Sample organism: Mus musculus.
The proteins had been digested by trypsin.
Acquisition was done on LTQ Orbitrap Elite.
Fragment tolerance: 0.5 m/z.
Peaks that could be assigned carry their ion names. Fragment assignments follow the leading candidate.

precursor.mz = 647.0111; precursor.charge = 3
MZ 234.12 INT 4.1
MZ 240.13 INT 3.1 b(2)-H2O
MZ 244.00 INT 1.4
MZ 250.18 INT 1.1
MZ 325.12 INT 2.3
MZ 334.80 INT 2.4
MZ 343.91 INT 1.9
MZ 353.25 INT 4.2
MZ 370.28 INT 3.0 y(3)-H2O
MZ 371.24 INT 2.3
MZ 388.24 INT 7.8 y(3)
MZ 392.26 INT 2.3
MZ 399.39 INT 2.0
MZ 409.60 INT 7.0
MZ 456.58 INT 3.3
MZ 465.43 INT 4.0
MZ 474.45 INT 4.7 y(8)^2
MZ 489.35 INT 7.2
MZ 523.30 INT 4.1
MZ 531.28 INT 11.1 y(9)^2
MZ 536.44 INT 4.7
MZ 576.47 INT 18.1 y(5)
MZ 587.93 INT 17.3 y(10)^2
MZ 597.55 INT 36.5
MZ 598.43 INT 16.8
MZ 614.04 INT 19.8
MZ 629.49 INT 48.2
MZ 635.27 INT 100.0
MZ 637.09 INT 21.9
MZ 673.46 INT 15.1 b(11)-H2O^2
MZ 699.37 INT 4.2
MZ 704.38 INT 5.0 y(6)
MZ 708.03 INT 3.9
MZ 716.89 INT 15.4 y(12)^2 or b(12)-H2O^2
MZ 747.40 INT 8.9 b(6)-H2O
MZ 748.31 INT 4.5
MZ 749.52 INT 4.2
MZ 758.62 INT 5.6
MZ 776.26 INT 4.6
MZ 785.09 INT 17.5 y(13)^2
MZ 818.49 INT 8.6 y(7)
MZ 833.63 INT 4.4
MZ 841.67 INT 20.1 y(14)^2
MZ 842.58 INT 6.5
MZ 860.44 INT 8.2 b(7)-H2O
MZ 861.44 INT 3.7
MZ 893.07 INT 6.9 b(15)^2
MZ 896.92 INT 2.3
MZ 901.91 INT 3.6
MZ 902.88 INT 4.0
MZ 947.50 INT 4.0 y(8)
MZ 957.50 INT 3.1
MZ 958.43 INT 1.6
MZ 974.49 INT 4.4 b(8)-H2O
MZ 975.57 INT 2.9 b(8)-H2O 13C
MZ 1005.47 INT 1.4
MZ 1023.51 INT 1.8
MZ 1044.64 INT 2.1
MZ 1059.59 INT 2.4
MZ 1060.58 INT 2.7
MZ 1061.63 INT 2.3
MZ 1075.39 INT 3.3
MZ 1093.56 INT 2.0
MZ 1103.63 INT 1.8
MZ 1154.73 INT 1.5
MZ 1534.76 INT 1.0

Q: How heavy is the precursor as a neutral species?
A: 1938.011 Da; that is (m/z − 1.00728) times 3.

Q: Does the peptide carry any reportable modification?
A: Yes, modified as follows: a heavy SILAC label on K4, a heavy SILAC label on K15 and a heavy SILAC label on K16.

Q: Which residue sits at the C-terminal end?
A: K = lysine.

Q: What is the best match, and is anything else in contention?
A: EQLK(+8)EELNENQSTPK(+8)K(+8) 0.99

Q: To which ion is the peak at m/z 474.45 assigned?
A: m/z 474.45 is assigned as y(8)^2, that is, the last 8 residues (ENQSTPKK), charge 2+.

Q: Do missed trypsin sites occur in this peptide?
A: Count: 0.

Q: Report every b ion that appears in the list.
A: b15.

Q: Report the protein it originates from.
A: Serine/threonine-protein kinase TAO1 (Taok1, Q5F2E8), residues 564 to 579.